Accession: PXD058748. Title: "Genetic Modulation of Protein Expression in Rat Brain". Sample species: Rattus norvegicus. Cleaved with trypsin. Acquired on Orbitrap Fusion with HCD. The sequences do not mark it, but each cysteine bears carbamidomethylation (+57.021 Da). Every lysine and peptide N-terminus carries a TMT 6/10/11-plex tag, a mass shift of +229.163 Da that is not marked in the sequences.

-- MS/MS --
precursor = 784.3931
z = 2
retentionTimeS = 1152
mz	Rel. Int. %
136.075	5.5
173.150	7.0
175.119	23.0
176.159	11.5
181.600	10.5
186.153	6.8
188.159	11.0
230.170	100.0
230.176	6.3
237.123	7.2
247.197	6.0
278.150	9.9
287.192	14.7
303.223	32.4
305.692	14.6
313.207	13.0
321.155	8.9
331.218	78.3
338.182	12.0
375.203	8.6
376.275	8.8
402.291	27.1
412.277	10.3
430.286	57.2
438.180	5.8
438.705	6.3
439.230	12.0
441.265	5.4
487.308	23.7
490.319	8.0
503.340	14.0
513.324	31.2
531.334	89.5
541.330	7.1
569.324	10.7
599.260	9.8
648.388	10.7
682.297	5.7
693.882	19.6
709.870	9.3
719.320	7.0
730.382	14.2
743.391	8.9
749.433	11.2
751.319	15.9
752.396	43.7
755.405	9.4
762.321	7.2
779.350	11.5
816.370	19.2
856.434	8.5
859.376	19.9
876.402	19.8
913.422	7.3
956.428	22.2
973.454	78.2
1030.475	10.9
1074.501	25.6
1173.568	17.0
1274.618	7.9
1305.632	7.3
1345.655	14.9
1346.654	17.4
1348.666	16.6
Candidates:
1) TVTPPPM[Oxidation]CTYR (99%)
Chemical formula: C65[13C]4H111N16[15N]O20S2
Error: -1.3 ppm
Explained intensity: 60%
Bonds covered: 7 of 10
Precursor neutral mass: 1566.772 Da
Marked peaks: 175.119 [y1] | 338.182 [y2] | 439.230 [y3] | 599.260 [y4] | 331.218 [b1] | 430.286 [b2] | 531.334 [b3] | 321.155 [y2-NH3] | 682.297 [y5-CH4SO] | 779.350 [y6-CH4SO] | 876.402 [y7-CH4SO] | 973.454 [y8-CH4SO] | 1074.501 [y9-CH4SO] | 1173.568 [y10-CH4SO] | 412.277 [b2-H2O] | 513.324 [b3-H2O] | 303.223 [a1] | 402.291 [a2] | 503.340 [a3] | 752.396 [precursor-CH4SO(2+)] | 136.075 [immonium Y] | 230.170 [tag ion]